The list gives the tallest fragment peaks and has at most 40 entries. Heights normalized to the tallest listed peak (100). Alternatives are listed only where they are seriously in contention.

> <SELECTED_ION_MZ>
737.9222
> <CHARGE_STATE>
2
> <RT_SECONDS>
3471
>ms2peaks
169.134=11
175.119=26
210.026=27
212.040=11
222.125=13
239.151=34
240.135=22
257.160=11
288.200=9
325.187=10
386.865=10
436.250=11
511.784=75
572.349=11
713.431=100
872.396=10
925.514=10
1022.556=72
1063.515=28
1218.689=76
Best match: KQPVPPDPQLSLR (very high)
Precursor mass error: -0.3 ppm | Bond coverage: 6 of 12 | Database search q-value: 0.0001
Peak assignments: 713.43 -> y6; 1218.69 -> y11; 511.78 -> y9++; 1022.56 -> y9; 239.15 -> b2-H2O; 175.12 -> y1; 240.14 -> b2-NH3; 436.25 -> b4-NH3; 257.16 -> b2; 325.19 -> int(QPV); 925.51 -> y8; 288.20 -> y2

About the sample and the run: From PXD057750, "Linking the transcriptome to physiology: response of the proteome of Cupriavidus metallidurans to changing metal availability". Taxon: Cupriavidus metallidurans CH34. Conditions of this sample: medium: Tris-buffered mineral salt medium with sodium gluconate. The protease here was trypsin. Tandem mass spectra were obtained on Orbitrap Exploris 480 by means of HCD fragmentation.